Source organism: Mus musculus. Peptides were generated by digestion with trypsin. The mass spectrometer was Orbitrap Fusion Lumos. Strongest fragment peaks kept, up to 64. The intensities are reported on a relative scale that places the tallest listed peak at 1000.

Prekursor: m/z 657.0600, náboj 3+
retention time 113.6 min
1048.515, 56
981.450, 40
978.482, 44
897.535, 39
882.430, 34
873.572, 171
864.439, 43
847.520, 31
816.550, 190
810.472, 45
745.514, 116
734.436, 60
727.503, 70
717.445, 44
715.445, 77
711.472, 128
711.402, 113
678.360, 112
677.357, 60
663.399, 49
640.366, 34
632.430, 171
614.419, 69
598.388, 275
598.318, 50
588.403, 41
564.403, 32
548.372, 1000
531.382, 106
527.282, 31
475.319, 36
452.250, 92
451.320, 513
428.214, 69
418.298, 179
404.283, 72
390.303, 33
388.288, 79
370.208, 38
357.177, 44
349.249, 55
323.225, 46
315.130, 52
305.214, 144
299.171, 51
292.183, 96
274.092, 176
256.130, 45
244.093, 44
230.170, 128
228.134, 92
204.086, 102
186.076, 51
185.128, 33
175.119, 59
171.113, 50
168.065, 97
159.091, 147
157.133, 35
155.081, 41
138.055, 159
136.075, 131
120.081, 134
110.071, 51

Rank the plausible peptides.
INEAIVAVQAIIADPK(tmtpro)
Chance of being right: 99%
Other candidates: none found

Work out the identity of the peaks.
- 451.320: y1
- 548.372: y2
- 663.399: y3
- 734.436: y4
- 847.520: y5
- 228.134: b2
- 357.177: b3
- 428.214: b4
- 640.366: b6
- 711.402: b7
- 810.472: b8
- 299.171: internal AVQ
- 315.130: internal NEA
- 370.208: internal AVQA
- 305.214: tag ion

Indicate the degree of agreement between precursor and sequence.
Error in ppm: +0.1 (calculated m/z 657.0599).

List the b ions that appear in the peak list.
b2, b3, b4, b6, b7 and b8.

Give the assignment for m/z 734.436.
m/z 734.436 is labelled y4, which refers to the last 4 residues (ADPK), charge 1+.

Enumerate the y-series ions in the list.
y1, y2, y3, y4 and y5.